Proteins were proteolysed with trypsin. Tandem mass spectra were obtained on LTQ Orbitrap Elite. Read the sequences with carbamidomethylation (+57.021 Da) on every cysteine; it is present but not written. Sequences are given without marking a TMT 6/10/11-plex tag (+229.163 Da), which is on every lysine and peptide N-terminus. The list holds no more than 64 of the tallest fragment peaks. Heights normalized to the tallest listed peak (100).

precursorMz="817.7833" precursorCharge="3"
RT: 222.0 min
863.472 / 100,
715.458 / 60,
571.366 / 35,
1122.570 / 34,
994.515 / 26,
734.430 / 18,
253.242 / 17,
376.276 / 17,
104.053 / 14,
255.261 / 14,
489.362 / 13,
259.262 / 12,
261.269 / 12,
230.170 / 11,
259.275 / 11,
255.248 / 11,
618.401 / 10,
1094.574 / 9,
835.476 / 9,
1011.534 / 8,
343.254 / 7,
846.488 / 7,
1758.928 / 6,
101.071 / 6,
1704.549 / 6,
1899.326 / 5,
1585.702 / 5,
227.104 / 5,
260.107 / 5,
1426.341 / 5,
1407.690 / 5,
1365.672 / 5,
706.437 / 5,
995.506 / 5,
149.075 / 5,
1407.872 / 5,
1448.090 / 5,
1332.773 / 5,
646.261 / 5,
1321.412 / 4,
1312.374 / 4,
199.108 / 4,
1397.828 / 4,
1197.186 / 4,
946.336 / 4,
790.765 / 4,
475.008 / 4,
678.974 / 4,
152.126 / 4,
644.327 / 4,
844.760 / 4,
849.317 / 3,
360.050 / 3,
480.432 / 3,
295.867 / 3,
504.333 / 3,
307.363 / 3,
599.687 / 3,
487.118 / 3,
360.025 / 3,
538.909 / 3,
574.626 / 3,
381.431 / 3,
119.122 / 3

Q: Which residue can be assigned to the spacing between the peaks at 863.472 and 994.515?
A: They sit 131.043 apart, and that matches methionine (M) (residue mass 131.040).

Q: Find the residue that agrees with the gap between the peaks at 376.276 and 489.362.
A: The observed gap, 113.086, agrees with the residue mass of leucine or isoleucine (L/I), 113.084.

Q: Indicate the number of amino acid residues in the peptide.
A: Length: 17 residues.

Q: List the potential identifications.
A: LIDYEMQLLDAAMPELK
Match confidence: 99%
Not ruled out: nothing close

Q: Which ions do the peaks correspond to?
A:
m/z 376.276: y1
m/z 489.362: y2
m/z 618.401: y3
m/z 715.458: y4
m/z 846.488: y5
m/z 343.254: b1
m/z 571.366: b3
m/z 734.430: b4
m/z 863.472: b5
m/z 994.515: b6
m/z 1122.570: b7
m/z 706.437: a4
m/z 835.476: a5
m/z 1094.574: a7
m/z 199.108: internal-PE-CO
m/z 227.104: internal-PE
m/z 260.107: internal-MQ
m/z 101.071: Imm-Q
m/z 104.053: Imm-M
m/z 230.170: tag ion

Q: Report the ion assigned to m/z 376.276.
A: m/z 376.276 is due to y1, that is, the last residue (K), charge 1+.